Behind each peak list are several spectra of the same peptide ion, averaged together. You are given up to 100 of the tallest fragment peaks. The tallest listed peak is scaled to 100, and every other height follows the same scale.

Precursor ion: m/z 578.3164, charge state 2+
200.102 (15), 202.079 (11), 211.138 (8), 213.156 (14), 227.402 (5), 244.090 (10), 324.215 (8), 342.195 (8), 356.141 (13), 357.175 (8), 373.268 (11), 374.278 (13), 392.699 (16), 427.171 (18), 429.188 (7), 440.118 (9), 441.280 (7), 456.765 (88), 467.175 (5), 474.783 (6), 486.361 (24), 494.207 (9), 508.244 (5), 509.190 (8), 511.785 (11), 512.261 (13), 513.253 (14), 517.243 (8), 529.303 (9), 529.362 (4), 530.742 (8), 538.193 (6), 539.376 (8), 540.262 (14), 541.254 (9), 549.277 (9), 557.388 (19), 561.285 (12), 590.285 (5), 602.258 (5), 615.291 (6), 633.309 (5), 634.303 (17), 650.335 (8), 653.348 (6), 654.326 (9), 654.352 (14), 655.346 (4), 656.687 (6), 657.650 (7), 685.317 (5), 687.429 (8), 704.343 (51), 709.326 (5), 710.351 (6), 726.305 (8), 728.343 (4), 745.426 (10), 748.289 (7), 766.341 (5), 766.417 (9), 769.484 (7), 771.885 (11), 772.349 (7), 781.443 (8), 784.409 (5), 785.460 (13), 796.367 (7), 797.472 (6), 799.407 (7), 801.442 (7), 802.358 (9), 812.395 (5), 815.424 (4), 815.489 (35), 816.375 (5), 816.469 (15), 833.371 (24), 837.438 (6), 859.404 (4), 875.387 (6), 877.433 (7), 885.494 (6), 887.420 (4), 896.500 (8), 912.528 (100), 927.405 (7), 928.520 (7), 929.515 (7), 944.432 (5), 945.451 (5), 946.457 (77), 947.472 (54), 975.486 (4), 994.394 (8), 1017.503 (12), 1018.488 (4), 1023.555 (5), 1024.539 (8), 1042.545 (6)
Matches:
1) DQPEEAILLK (secure, 99%)
Mods: none
Intensity explained: 30%
Order not fixed by the main ion series: D1-Q2, L8-K10
Explained peaks: 373.268 y3; 486.361 y4; 557.388 y5; 815.489 y7; 912.528 y8; 456.765 y8 2+; 244.090 b2; 797.472 y7-H2O; 1023.555 y9-NH3; 511.785 y9-H2O 2+; 766.341 b7-NH3; 356.141 int(PEE); 427.171 int(PEEA); 540.262 int(PEEAI); 653.348 int(PEEAIL)

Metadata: Species: Zea mays. Which fragmentation method? CID.